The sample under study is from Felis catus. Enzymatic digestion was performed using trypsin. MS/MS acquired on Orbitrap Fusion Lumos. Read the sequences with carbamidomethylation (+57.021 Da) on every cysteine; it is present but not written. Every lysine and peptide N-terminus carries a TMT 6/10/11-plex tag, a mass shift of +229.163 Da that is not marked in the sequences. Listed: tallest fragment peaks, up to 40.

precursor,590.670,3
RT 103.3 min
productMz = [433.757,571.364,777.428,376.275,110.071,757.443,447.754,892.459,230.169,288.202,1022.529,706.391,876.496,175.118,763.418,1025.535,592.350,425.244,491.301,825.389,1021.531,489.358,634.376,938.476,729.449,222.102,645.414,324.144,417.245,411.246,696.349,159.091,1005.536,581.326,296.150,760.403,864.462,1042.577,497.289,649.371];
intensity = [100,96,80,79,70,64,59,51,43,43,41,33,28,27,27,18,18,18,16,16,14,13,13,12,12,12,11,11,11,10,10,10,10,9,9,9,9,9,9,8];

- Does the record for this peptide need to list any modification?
  No, nothing to report.

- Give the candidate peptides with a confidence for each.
  * ILDWHVANTDK 99%

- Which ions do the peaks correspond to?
  110.071 H immonium, 159.091 W immonium, 230.169 cleaved tag, 296.150 WH-CO internal, 324.144 WH internal, 376.275 y(1), 447.754 b(5)++, 491.301 y(2), 497.289 b(6)++, 571.364 b(3), 592.350 y(3), 706.391 y(4), 729.449 a(4), 757.443 b(4), 760.403 y(5)-NH3, 777.428 y(5), 876.496 y(6)
Apparently also in the isolation window: GFSLEELR, charge 2, m/z 590.33; its peaks: 175.118 y(1), 288.202 y(2), 417.245 y(3), 634.376 b(4), 763.418 b(5), 892.459 b(6), 1005.536 b(7)